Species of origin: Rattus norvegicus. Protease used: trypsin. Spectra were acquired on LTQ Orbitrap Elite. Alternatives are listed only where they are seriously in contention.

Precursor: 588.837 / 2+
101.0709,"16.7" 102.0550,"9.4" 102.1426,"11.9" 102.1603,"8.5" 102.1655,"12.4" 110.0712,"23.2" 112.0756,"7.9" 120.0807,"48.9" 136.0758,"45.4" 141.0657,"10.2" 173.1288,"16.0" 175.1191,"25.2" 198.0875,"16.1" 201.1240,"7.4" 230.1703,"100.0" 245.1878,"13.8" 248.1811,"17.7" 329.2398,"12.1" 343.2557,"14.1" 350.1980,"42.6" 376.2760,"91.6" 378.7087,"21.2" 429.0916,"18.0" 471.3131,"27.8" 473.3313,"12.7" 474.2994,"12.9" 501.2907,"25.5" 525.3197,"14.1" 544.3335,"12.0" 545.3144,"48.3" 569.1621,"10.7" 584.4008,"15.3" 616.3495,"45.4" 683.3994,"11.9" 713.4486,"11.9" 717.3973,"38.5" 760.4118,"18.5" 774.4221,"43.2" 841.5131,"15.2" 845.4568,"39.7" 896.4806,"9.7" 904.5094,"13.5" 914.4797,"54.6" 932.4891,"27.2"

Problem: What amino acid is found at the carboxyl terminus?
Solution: Leucine or isoleucine, written L/I.

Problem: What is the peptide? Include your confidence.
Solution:
1. [+229.1629]-SLDATGASIL: 99%

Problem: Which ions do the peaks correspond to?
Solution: 245.1878 y2+, 545.3144 b3+, 616.3495 b4+, 717.3973 b5+, 774.4221 b6+, 845.4568 b7+, 932.4891 b8+, 914.4797 b8-H2O+, 230.1703 cleaved tag